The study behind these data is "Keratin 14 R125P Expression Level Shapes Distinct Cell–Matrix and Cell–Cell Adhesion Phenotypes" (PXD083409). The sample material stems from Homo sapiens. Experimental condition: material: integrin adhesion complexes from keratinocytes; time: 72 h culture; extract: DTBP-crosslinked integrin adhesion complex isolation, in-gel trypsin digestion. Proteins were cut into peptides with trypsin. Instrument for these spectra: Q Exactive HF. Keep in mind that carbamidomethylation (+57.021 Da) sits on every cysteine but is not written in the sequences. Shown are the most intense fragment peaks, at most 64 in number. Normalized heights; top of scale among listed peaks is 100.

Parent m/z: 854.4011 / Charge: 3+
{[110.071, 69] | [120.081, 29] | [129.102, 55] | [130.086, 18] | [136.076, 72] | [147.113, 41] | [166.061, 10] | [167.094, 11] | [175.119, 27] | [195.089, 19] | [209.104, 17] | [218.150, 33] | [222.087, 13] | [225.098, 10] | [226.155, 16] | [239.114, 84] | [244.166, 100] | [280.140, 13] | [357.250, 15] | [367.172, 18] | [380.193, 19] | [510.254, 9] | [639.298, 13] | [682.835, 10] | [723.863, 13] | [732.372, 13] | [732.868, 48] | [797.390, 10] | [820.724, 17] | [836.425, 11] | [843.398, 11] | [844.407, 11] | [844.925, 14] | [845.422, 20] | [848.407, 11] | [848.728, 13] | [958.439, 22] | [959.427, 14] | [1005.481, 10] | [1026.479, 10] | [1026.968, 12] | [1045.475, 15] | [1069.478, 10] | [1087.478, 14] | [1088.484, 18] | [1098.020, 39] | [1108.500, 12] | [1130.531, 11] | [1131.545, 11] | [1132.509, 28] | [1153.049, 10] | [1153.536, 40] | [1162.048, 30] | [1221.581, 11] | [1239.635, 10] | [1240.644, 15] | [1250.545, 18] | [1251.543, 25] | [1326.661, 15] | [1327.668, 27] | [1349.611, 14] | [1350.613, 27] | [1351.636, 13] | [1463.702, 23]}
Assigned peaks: {"immonium H": 110.07, "y1-18": 129.10, "y1-17": 130.09, "immonium Y": 136.08, "y1": 147.11, "y2": 218.15, "b2": 239.11, "b3": 367.17, "y4": 510.25, "y5": 639.30, "y22^3+": 820.72, "precursor-18^3+": 848.41, "precursor-17^3+": 848.73, "b19^2+": 1026.48, "y9": 1069.48, "y20^2+": 1098.02, "y21-18^2+": 1153.05, "y21-17^2+": 1153.54, "y21^2+": 1162.05, "y22-18^2+": 1221.58}
Match: THQGENNGLANSIRDSLN(+0.98)EYEAK, 0.50; alternatively THQGENN(+0.98)GLANSIRDSLNEYEAK, 0.25; alternatively THQGENNGLAN(+0.98)SIRDSLNEYEAK, 0.05; alternatively THQGEN(+0.98)NGLANSIRDSLNEYEAK, 0.05; alternatively something unlisted, 0.15
Organism: Homo sapiens
Observed mass: 2560.181 Da